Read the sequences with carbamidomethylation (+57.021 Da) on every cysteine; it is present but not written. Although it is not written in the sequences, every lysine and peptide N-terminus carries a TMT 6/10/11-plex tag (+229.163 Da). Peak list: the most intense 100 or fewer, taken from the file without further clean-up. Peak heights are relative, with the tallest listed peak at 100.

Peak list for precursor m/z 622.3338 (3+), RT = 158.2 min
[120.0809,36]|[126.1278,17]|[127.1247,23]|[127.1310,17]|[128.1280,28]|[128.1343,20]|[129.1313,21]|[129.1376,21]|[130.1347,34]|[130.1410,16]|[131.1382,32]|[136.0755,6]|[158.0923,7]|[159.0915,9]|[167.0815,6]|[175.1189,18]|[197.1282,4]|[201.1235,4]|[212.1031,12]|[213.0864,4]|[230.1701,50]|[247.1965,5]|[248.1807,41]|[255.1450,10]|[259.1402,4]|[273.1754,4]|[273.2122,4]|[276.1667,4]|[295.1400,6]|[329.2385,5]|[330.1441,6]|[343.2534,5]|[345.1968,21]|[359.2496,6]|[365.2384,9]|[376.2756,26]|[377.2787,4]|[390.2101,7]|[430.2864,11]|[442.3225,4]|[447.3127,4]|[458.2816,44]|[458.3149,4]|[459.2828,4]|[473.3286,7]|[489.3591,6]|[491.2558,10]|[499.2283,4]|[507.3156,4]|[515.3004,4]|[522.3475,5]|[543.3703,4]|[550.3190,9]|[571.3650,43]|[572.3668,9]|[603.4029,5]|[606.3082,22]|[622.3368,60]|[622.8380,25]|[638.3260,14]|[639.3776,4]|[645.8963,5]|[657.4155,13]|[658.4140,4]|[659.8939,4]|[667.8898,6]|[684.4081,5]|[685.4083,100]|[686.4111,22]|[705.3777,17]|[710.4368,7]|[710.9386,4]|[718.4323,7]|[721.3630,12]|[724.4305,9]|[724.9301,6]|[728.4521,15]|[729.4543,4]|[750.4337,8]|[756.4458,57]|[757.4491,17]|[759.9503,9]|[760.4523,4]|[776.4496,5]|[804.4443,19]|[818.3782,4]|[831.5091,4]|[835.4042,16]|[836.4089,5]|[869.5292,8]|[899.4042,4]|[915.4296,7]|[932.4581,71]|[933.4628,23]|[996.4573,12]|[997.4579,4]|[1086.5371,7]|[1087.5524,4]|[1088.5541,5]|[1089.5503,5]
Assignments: 175.1189 [y1], 276.1667 [y2], 390.2101 [y3], 491.2558 [y4], 638.3260 [y5], 899.4042 [y7], 996.4573 [y8], 345.1968 [b1], 458.2816 [b2], 571.3650 [b3], 685.4083 [b4], 756.4458 [b5], 869.5292 [b6], 158.0923 [y1-NH3], 259.1402 [y2-NH3], 721.3630 [y6-CH4SO], 835.4042 [y7-CH4SO], 932.4581 [y8-CH4SO], 430.2864 [a2], 543.3703 [a3], 657.4155 [a4], 728.4521 [a5], 212.1031 [int PN], 120.0809 [imm(F)], 230.1701 [cleaved tag], 126.1278 [reporter ion], 127.1247 [reporter ion], 127.1310 [reporter ion], 128.1280 [reporter ion], 128.1343 [reporter ion], 129.1313 [reporter ion], 129.1376 [reporter ion], 130.1347 [reporter ion], 130.1410 [reporter ion], 131.1382 [reporter ion], 459.2828 [b2 M+1], 572.3668 [b3 M+1], 658.4140 [a4 M+1], 686.4111 [b4 M+1], 729.4543 [a5 M+1], 757.4491 [b5 M+1], 836.4089 [y7-CH4SO M+1], 933.4628 [y8-CH4SO M+1], 997.4579 [y8 M+1]
Putative peptide: DLLNALPNM[Oxidation]FTNTR, probability 99%
Modifications: oxidation on M9; Mass error: +4.3 ppm; Intensity explained: 66%; Backbone bonds with an ion: 12 of 13; Precursor neutral mass: 1863.980 Da

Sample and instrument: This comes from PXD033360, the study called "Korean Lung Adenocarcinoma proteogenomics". The sample analysed here came from Homo sapiens. For digestion, trypsin was used. Which instrument and fragmentation? Q Exactive and HCD.